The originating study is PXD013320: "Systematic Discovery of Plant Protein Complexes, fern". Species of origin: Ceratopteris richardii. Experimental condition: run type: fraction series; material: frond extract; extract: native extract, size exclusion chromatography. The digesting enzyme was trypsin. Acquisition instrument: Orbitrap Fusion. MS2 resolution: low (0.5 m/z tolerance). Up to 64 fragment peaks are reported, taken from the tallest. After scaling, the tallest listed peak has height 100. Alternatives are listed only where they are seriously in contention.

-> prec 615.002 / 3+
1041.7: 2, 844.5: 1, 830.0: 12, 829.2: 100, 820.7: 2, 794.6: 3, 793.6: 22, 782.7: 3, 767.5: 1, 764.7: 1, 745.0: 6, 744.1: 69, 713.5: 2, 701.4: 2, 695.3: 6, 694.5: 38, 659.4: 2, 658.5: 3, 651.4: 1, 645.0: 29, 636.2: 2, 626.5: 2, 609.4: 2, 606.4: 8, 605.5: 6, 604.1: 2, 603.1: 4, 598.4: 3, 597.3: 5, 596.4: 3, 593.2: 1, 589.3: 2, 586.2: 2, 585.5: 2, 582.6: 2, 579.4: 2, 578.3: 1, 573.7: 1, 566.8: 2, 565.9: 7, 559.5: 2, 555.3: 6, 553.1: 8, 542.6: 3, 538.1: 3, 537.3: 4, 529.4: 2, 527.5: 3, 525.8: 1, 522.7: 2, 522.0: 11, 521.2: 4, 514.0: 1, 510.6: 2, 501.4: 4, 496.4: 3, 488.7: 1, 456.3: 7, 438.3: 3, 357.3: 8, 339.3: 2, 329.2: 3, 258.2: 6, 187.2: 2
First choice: SVAVVVASEDDIVAANKR
Reliability: uncertain, 50%
Next best: SVAVVVASEDDLVAANKR (uncertain, 50%)
The I/L forms fit the peaks equally well.
Observed mass: 1841.984 Da
Assigned peaks under the best match: 258.2 b3, 339.3 b4-H2O, 357.3 b4, 438.3 b5-H2O, 456.3 b5, 501.4 y9²⁺, 553.1 y16³⁺, 555.3 b6, 559.5 y5, 565.9 y10²⁺, 645.0 y12²⁺, 658.5 y6, 694.5 y13²⁺, 744.1 y14²⁺, 793.6 y15²⁺, 829.2 y16²⁺